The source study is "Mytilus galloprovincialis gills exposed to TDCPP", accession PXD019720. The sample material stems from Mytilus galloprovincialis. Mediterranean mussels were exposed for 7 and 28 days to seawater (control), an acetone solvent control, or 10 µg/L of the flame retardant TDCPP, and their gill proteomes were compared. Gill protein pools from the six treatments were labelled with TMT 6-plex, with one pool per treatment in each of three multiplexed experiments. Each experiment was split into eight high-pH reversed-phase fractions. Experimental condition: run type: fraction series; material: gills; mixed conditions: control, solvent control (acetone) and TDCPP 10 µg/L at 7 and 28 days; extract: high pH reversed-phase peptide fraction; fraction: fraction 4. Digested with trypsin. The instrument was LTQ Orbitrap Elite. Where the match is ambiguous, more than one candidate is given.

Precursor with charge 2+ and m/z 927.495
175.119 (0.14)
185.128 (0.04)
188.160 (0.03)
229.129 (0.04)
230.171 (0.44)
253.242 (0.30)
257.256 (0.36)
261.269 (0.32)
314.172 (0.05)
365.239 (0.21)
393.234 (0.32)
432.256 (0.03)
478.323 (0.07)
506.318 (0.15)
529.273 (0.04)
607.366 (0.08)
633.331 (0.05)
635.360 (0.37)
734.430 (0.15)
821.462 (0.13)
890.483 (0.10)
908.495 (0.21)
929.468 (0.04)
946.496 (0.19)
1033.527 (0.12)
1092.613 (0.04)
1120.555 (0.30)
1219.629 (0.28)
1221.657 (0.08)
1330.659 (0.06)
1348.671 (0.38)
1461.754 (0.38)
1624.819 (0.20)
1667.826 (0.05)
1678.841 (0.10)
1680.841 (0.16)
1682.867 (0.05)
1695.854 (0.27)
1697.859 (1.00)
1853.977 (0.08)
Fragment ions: y1 175.12, y2-NH3 229.13, cleaved tag 230.17, int. P(ox)VT 314.17, a1 365.24, b1 393.23, y4 432.26, a2 478.32, b2 506.32, y5-NH3 529.27, a3 607.37, y6 633.33, b3 635.36, b4 734.43, b5 821.46, b6-H2O 890.48, b6 908.50, y9-NH3 929.47, y9 946.50, y10 1033.53, y11 1120.56, y12 1219.63, b9 1221.66, y13-H2O 1330.66, y13 1348.67, y14 1461.75, prec 1853.98
Matches:
1) (tmt)-YIEVSSP(ox)VTSNSVAR (likely, 70%)